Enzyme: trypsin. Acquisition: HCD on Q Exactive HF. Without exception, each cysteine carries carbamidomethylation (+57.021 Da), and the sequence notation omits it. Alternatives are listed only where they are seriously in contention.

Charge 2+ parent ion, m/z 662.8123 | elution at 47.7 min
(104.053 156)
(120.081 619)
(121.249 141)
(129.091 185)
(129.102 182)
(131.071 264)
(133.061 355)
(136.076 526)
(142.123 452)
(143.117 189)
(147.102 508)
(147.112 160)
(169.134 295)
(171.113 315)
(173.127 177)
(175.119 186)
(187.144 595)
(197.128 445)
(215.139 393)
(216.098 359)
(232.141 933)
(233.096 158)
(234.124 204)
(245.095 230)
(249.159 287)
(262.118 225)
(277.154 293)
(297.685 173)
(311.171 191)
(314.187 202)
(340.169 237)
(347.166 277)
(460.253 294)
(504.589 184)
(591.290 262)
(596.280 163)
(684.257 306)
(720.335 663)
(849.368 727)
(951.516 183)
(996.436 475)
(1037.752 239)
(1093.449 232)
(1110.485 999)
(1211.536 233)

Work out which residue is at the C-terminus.
Arginine (R)

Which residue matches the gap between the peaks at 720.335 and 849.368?
Observed 129.033, residue mass 129.043, matched to glutamate (E).

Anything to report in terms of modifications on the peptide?
None.

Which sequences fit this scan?
ITNFEEMLDGR (99%)

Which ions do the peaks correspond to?
175.12 is y1; 232.14 is y2; 347.17 is y3; 460.25 is y4; 591.29 is y5; 720.34 is y6; 849.37 is y7; 996.44 is y8; 1110.49 is y9; 1211.54 is y10; 215.14 is b2; 1093.45 is y9-NH3; 197.13 is b2-H2O; 311.17 is b3-H2O; 187.14 is a2; 216.10 is int TN; 234.12 is int NF-CO; 262.12 is int NF; 104.05 is imm M; 120.08 is imm F

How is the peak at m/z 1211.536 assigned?
The peak at m/z 1211.536 belongs to y10, i.e. the last 10 residues (TNFEEMLDGR), charge 1+.

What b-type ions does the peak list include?
b2.

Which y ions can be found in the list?
y1, y2, y3, y4, y5, y6, y7, y8, y9 and y10.

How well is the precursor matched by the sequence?
The m/z should be 662.8137 in theory, so the error is -2.2 ppm.